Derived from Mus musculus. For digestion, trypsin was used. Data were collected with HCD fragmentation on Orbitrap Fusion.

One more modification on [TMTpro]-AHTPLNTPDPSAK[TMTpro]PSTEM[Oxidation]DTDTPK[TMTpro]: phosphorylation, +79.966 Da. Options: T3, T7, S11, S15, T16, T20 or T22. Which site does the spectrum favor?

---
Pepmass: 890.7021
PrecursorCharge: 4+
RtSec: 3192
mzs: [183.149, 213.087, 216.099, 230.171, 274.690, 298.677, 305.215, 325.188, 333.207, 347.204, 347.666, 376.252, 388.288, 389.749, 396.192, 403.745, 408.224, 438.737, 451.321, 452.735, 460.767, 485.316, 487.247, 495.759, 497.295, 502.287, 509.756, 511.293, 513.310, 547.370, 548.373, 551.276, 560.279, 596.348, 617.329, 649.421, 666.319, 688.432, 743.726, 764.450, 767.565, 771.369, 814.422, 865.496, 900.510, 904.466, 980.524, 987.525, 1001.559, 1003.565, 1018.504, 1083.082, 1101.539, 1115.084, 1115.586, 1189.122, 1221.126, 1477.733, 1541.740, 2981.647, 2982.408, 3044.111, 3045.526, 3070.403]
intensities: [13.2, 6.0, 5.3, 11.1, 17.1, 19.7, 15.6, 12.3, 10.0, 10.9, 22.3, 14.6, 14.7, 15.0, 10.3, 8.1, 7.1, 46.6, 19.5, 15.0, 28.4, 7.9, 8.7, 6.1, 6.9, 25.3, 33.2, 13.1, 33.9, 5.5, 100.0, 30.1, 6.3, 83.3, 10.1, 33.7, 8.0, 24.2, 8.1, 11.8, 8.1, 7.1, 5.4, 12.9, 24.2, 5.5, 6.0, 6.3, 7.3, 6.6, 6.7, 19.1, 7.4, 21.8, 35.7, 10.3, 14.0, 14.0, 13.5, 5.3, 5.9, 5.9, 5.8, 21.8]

It sits on T3: [TMTpro]-AHT[Phospho]PLNTPDPSAK[TMTpro]PSTEM[Oxidation]DTDTPK[TMTpro]. For b3++ at 347.666, b5++ at 452.735 and b6++ at 509.756, T3 gives a match and placement on T7 gives none. Evidence: b3++ at 347.666, b6++ at 509.756 and y15++ at 1115.084. Fits T3. Does not fit S11. The ions b3++ at 347.666, b6++ at 509.756 and y15++ at 1115.084 fit T3 and not S15.

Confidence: 99%
Peak assignments: {"213.087": "PD internal", "216.099": "NT internal", "274.690": "y2++", "298.677": "b3-H3PO4++", "305.215": "whole tag", "325.188": "PLN internal", "347.204": "b4-H3PO4++", "347.666": "b3++", "376.252": "b1+", "396.192": "b4++", "403.745": "b5-H3PO4++", "451.321": "y1+", "452.735": "b5++", "460.767": "b6-H3PO4++", "485.316": "a2+", "509.756": "b6++", "511.293": "b7-H3PO4++", "513.310": "b2+", "548.373": "y2+", "551.276": "b7-H2O++", "560.279": "b7++", "596.348": "b3-H3PO4+", "617.329": "b9-H3PO4++", "649.421": "y3+", "666.319": "b9++", "688.432": "PSAK[TMTpro] internal", "743.726": "y15+++", "764.450": "y4+", "771.369": "y11++", "814.422": "y17+++", "865.496": "y5+", "900.510": "PDPSAK[TMTpro] internal", "904.466": "b5+", "980.524": "y6+", "987.525": "y12++", "1018.504": "b6+", "1083.082": "y15-CH4SO++", "1101.539": "b7-H2O+", "1115.084": "y15++", "1115.586": "y15++ iso1", "1189.122": "y17-CH4SO++", "1221.126": "y17++", "1477.733": "y11-CH4SO+", "1541.740": "y11+"}